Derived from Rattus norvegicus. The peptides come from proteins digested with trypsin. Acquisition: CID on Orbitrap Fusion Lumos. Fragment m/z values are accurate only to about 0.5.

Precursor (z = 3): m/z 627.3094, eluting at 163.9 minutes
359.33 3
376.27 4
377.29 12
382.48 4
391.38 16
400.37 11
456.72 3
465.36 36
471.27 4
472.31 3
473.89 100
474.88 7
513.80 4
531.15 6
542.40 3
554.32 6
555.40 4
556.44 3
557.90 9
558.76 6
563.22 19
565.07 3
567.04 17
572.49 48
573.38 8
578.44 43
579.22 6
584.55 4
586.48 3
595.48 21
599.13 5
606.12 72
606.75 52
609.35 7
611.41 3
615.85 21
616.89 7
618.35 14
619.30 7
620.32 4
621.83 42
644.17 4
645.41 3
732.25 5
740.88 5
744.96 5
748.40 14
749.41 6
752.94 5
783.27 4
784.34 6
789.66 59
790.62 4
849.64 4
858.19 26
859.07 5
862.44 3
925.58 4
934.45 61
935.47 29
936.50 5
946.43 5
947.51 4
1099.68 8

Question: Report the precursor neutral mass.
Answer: The value is 1878.906 Da, the product of (m/z − 1.00728) and 3.

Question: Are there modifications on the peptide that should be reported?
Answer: Yes, a TMT 6/10/11-plex tag on the N-terminus.

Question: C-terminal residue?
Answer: Residue: phenylalanine (F).

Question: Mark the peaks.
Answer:
| m/z | ion |
|---|---|
| 946.43 | y(7) |
| 473.89 | y(7)++ |
| 567.04 | y(9)++ |
| 359.33 | b(1) |
| 748.40 | b(4) |
| 934.45 | b(6) |
| 789.66 | b(11)++ |
| 858.19 | b(12)++ |
| 572.49 | b(12)+++ |
| 557.90 | y(9)-H2O++ |
| 749.41 | b(4) isotope |
| 935.47 | b(6) isotope |

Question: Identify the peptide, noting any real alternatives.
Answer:
1. [TMT6plex]-ELFEADPERFNHF, near certain

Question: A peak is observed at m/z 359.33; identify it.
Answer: The ion b(1) gives the peak at m/z 359.33; it corresponds to the first residue (E), charge 1+.